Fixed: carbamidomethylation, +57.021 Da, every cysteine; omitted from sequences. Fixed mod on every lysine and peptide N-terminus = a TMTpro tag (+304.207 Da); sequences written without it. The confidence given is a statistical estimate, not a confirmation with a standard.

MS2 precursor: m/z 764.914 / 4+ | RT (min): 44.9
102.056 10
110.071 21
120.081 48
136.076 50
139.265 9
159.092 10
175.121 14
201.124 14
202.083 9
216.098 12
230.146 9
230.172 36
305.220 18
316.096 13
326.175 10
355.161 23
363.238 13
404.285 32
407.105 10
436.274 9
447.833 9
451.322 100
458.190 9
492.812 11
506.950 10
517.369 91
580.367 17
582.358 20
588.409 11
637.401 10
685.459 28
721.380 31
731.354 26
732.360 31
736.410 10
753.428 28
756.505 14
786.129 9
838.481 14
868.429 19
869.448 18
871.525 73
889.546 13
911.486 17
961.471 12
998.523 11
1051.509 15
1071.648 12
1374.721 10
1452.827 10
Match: VIPAADLSEQISTAGTEASGTGNMK 70%
Peak identities: 451.322 is y1; 517.369 is b2; 871.525 is b6; 404.285 is b1; 685.459 is b4; 753.428 is y4; 355.161 is internal PAAD; 582.358 is y2; 201.124 is internal LS; 216.098 is internal ASG; 1071.648 is b8; 998.523 is y7; 102.056 is imm(E)

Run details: Sample origin: Mus musculus. Experimental condition: material: medial prefrontal cortex. Cleaved with trypsin. The mass spectrometer used for acquisition was Orbitrap Fusion Lumos.